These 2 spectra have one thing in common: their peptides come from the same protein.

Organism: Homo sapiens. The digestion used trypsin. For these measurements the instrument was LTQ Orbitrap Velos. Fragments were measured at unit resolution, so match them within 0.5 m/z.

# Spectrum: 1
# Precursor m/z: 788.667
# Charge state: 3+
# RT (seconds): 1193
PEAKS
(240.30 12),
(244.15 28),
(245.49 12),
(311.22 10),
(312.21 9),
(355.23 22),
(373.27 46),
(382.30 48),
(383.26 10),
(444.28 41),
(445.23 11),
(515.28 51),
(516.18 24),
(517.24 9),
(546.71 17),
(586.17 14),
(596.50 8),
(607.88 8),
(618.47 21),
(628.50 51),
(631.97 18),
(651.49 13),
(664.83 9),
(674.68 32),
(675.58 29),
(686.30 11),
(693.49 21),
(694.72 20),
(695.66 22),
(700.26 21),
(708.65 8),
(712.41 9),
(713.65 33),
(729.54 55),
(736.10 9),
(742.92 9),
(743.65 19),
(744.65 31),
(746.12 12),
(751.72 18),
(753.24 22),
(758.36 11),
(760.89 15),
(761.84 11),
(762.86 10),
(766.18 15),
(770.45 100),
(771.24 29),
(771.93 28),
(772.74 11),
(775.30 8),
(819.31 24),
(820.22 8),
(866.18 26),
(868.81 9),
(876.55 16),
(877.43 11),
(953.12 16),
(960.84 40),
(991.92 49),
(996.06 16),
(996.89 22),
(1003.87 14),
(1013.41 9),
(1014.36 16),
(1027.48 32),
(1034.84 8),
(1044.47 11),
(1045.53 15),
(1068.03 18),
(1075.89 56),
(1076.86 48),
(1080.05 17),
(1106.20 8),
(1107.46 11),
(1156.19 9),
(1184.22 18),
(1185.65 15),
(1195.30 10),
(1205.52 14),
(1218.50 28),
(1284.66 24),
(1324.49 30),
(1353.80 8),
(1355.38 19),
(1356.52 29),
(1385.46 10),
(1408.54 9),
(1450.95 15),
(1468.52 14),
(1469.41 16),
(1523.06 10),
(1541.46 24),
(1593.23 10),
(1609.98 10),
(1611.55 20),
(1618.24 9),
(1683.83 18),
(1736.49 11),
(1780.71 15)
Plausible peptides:
  AAAPAPEEEM(ox)DEC(triox)EQALAAEPK (confidence 85%)
  another sequence or form (confidence 15%)
Assignments: 244.15 (y2+) | 373.27 (y3+) | 444.28 (y4+) | 515.28 (y5+) | 628.50 (y6+) | 1107.46 (y10+) | 991.92 (y17++) | 1027.48 (y18++) | 1075.89 (y19++) | 311.22 (b4+) | 382.30 (b5+) | 1013.41 (b10+) | 1408.54 (b13+) | 868.81 (b16++) | 960.84 (b18++) | 996.89 (b19++) | 355.23 (y3-H2O+) | 383.26 (b5+ isotope) | 445.23 (y4+ isotope)

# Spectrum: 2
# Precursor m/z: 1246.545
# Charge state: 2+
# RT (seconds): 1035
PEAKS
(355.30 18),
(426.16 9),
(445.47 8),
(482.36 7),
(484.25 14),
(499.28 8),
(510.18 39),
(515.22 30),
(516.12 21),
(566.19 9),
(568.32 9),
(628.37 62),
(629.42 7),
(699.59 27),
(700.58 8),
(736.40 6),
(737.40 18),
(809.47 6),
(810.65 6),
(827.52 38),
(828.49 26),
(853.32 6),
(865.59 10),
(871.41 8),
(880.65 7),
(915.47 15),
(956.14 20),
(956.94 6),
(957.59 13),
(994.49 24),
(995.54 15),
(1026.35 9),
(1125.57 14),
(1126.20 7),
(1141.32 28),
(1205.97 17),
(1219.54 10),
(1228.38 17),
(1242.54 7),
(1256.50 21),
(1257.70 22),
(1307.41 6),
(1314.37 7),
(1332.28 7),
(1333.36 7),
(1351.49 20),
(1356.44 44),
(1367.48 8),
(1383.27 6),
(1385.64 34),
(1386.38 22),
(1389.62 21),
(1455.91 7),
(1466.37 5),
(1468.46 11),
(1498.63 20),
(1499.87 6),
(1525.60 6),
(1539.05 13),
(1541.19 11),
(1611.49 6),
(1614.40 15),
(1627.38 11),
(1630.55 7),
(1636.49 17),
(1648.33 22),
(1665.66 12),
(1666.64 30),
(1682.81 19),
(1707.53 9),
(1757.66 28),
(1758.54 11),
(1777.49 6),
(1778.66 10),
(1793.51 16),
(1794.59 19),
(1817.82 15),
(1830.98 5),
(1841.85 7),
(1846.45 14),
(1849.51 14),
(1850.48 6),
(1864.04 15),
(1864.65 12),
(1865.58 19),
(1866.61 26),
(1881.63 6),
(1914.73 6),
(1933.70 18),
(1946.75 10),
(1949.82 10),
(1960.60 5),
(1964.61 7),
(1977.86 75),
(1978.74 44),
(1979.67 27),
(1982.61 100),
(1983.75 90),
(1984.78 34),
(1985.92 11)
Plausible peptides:
  KAAAPAPEEEM(ox)DEC(triox)EQALAAEPK (confidence 90%)
Assignments: 515.22 (y5+) | 628.37 (y6+) | 699.59 (y7+) | 827.52 (y8+) | 1351.49 (y12+) | 1498.63 (y13+) | 1982.61 (y17+) | 510.18 (b6+) | 736.40 (b8+) | 865.59 (b9+) | 994.49 (b10+) | 1256.50 (b12+) | 1385.64 (b13+) | 1665.66 (b15+) | 1793.51 (b16+) | 1864.65 (b17+) | 1977.86 (b18+) | 355.30 (y3-H2O+) | 426.16 (y4-H2O+) | 809.47 (y8-H2O+) | 1219.54 (y11-NH3+) | 1964.61 (y17-H2O+) | 1367.48 (b13-H2O+) | 1960.60 (b18-NH3+) | 482.36 (a6+) | 1949.82 (a18+) | 629.42 (y6+ isotope) | 700.58 (y7+ isotope) | 828.49 (y8+ isotope) | 995.54 (b10+ isotope) | 1794.59 (b16+ isotope) | 1978.74 (b18+ isotope) | 1983.75 (y17+ isotope)

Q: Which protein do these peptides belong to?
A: Elongation factor 1-gamma (EEF1G, P26641).

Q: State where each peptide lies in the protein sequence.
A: KAAAPAPEEEMDECEQALAAEPK (253-275), AAAPAPEEEMDECEQALAAEPK (254-275).

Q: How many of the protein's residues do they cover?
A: Out of 437 residues, 23; that is 5%.